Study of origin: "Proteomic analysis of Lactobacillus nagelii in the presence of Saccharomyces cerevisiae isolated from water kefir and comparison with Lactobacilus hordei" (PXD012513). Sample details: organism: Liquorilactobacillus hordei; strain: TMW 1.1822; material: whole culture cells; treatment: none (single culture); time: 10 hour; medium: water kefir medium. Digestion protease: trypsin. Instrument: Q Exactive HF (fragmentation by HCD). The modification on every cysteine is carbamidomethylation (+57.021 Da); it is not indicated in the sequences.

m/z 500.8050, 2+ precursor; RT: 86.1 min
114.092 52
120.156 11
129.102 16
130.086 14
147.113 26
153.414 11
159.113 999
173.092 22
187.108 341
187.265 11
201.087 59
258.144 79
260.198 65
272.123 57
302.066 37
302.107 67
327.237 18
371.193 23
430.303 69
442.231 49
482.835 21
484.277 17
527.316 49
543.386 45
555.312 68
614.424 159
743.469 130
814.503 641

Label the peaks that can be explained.
- 129.102: y1-H2O
- 130.086: y1-NH3
- 147.113: y1
- 159.113: a2
- 173.092: internal AE-CO
- 187.108: b2
- 201.087: internal AE
- 258.144: b3
- 260.198: y2
- 272.123: internal AEA
- 371.193: internal VAEA
- 430.303: y4
- 543.386: y5
- 614.424: y6
- 743.469: y7
- 814.503: y8

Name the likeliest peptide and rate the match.
SVAEALGILK
Confidence: 0.99

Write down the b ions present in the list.
b2 and b3.